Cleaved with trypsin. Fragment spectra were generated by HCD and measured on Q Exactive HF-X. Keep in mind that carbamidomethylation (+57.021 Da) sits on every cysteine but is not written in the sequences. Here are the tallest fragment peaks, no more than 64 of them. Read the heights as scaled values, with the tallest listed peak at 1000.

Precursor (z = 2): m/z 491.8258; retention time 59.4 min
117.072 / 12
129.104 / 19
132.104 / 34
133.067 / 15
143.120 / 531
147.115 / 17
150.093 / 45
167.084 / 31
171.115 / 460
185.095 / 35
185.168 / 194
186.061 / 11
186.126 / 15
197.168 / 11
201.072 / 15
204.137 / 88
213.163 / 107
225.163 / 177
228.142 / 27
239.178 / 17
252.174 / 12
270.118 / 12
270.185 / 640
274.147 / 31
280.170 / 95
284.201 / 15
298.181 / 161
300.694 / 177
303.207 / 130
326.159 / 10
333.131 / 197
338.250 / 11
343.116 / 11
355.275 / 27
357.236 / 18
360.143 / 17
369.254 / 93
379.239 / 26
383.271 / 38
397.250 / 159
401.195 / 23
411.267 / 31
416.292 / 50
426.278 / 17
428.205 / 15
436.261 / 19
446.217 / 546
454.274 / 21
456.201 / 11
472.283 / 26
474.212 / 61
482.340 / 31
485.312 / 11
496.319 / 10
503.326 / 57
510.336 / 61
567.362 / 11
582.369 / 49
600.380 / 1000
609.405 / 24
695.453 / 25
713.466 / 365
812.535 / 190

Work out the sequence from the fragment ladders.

The neutral mass is 981.637 Da for the 2+ precursor at m/z 491.8258.

y ions, from the C-terminus, starting at water plus a proton (19.018):
y1 147.115: +128.097 = K
y2 204.137: +57.022 = G
y3 303.207: +99.070 = V
y4 416.292: +113.085 = L/I
y5 503.326: +87.034 = S
y6 600.380: +97.054 = P
y7 713.466: +113.086 = L/I
y8 812.535: +99.069 = V
Last y -> MH+ (whole peptide): 170.11 = perhaps A + V, or G + L/I (order unknown)

The b-ion series, read from the N-terminus, with a start of 1.007 (one proton):
b2 171.115: +170.108 = perhaps A + V, or G + L/I (order unknown)
b3 270.185: +99.070 = V
b4 383.271: +113.086 = L/I
b6 567.362: +184.091 = perhaps P + S (order unknown)

So far the sequence reads <170.108>VLPSLVGK, with masses in place of the unread parts. L = Leu or Ile.

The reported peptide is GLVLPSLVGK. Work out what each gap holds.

170.108 Da is GL, whose residues add up to 170.106.
Total: 981.622 Da calculated, 981.637 Da from the precursor.

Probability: 99%
Peak assignments:
y6 600.38
b3 270.19
a2 143.12
b2 171.12
y7 713.47
internal-LV-CO 185.17
y8 812.54
y6(2+) 300.69
internal-LPS 298.18
internal-VLPS 397.25
y3 303.21
internal-LV 213.16
internal-LPS-H2O 280.17
y2 204.14
y5 503.33
y4 416.29
y6-H2O 582.37
b4 383.27
internal-PS 185.10
internal-PS-H2O 167.08
internal-LPSL 411.27
a4 355.28
y7-H2O 695.45
internal-PSLVG 454.27
y1-H2O 129.10
y7(2+) 357.24
y1 147.12
y2-H2O 186.13
b3-H2O 252.17
y5-H2O 485.31
b6 567.36